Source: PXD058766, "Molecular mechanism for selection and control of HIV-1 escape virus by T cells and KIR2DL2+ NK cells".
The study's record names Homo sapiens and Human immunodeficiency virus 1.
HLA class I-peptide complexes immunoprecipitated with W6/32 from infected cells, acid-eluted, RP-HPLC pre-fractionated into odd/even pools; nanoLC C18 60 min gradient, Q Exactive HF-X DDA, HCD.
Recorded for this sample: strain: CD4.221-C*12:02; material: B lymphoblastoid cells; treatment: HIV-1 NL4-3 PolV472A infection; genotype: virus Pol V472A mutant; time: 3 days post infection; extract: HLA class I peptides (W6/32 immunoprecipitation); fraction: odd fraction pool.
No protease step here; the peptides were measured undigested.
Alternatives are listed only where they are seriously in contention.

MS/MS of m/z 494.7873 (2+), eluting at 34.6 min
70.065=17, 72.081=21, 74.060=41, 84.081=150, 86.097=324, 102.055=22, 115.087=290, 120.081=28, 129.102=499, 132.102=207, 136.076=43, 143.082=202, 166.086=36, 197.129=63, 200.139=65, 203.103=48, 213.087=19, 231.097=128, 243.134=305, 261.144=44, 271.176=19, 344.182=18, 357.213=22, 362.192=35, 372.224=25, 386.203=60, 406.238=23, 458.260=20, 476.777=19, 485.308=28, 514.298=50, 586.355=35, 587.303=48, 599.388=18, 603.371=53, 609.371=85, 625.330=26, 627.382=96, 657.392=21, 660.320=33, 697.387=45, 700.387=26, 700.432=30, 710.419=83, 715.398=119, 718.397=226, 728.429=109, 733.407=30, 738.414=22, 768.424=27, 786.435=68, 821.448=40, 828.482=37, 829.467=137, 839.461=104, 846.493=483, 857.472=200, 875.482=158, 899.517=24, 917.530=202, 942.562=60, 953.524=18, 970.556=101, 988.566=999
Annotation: 988.566 (prec+); 846.493 (y7+); 86.097 (imm L/I); 243.134 (y2-H2O+); 115.087 (a2+); 718.397 (y6+); 132.102 (y1+); 917.530 (y8+); 143.082 (b2+); 857.472 (b8+); 84.081 (imm K-NH3); 829.467 (y7-NH3+); 231.097 (int TE); 728.429 (b7+); 839.461 (b8-H2O+); 627.382 (b6+); 609.371 (b6-H2O+); 710.419 (b7-H2O+); 200.139 (int AK); 386.203 (b4+); 603.371 (y5+); 514.298 (b5+); 203.103 (int TE-CO); 261.144 (y2+); 74.060 (imm T); 828.482 (y7-H2O+); 362.192 (y3+); 700.432 (a7+); 485.308 (int KDKL); 700.387 (y6-H2O+); 372.224 (int KDK); 899.517 (y8-H2O+); 357.213 (int DKL); 102.055 (imm E); 458.260 (int DKLT); 271.176 (b3+); 213.087 (int TE-H2O); 344.182 (y3-H2O+); 599.388 (a6+)
Best candidate: AAKDKLTEL (prob. 99%)
Modifications: none
Calculated mass: 987.5601 Da
Share of listed intensity explained: 76%
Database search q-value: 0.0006
Protein match: Transmembrane emp24 domain-containing protein 4 (TMED4, Q7Z7H5)
Protein's organism: Homo sapiens
Precursor neutral mass: 987.560 Da